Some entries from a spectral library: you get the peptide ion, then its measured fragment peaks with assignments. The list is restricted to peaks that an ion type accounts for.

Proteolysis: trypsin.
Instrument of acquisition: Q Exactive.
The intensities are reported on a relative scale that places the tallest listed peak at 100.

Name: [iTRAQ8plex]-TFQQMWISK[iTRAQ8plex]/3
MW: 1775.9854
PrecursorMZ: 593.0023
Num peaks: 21
101.071 18 immonium Q
104.053 22 immonium M
159.092 100 immonium W
257.126 3 QQ internal
276.134 7 FQ internal
305.212 10 cleaved tag
406.259 28 b1
451.320 22 y1
525.333 3 a2
535.312 4 b2-H2O
538.349 67 y2
553.330 18 b2
651.433 25 y3
653.390 7 a3
663.380 3 b3-H2O
681.386 33 b3
781.446 3 a4
809.442 49 b4
837.503 10 y4
940.485 30 b5
1126.557 3 b6
ID confidence: confident

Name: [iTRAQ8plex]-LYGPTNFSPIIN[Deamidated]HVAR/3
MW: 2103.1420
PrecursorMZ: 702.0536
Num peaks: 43
110.071 17 immonium H
127.086 7 GP-CO internal
136.075 16 immonium Y
155.080 4 GP internal
157.096 6 SP-CO internal
171.112 6 VA internal
175.118 26 y1
183.148 36 PI-CO internal
185.091 5 SP internal
209.137 4 HV-CO internal
211.143 21 PI internal
234.124 4 NF-CO internal
237.133 13 HV internal
246.155 7 y2
253.092 16 N[Deamidated]H internal
262.117 6 NF internal
295.139 5 PTN-H2O internal
305.209 13 cleaved tag
313.150 13 PTN internal
345.222 4 y3
352.160 18 N[Deamidated]HV internal
355.699 4 y6++
366.177 4 IN[Deamidated]H internal
390.297 14 a1
418.291 93 b1
460.770 6 y8++
465.250 8 y4-NH3
482.282 83 y4
553.362 15 a2
576.311 5 PIIN[Deamidated]H internal
581.354 58 b2
597.310 25 y5
638.375 65 b3
675.378 8 PIIN[Deamidated]HV internal
710.393 38 y6
818.457 13 b5-H2O
823.476 23 y7
836.469 18 b5
903.506 5 y8-NH3
920.524 100 y8
950.521 40 b6
1007.564 30 y9
1154.619 8 y10
ID confidence: confident

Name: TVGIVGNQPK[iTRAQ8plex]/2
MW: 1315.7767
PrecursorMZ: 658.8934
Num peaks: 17
101.071 11 immonium Q
143.118 20 GI-CO internal
157.097 5 VG internal
171.112 12 GI internal
173.129 64 a2
201.123 43 b2
240.134 11 b3-H2O
258.145 75 b3
270.180 7 VGI internal
305.208 4 cleaved tag
343.233 19 a4
353.216 5 b4-H2O
371.228 7 b4
451.315 20 y1
548.368 100 y2
847.482 25 y5
946.551 13 y6
ID confidence: confident